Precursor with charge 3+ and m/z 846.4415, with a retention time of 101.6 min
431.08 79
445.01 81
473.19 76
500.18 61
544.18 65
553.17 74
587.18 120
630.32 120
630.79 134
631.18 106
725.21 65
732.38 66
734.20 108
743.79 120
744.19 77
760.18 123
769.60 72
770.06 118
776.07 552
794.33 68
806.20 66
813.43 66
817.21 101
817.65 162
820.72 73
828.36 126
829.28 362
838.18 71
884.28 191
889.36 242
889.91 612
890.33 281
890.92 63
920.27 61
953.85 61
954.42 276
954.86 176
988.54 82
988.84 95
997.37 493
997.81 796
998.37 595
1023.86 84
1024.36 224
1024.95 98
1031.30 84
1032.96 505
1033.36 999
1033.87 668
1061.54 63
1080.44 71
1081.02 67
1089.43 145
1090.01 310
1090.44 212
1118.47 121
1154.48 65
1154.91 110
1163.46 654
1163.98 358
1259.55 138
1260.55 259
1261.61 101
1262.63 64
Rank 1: VIFIASESGFNIPVEMIHYGVSK (high)
PTMs: none
Elemental formula: C118H181N27O33S
Monoisotopic mass: 2536.3036 Da
Precursor error: -0.4 ppm
Explained intensity: 40%
Backbone bonds with an ion: 10 of 22
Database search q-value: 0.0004
Stretches of unproven order: V1-I2, S8-G9, N11-I12, P13-H18, Y19-K23
Peak labels: 1033.36 = y19++; 997.81 = y18++; 1163.46 = y21++; 889.91 = y16++; 776.07 = y21+++; 1090.01 = y20++; 954.42 = y17++; 817.65 = y14++; 1259.55 = y11; 743.79 = y13++; 630.32 = y11++; 988.54 = y18-H2O++; 473.19 = b4; 553.17 = y5; 544.18 = b5

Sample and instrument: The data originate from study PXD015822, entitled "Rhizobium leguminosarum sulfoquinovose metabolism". Source species: Rhizobium cf. leguminosarum. Proteins were proteolysed with trypsin. Acquisition: CID on LTQ Orbitrap Elite. MS2 resolution: low (0.5 m/z tolerance).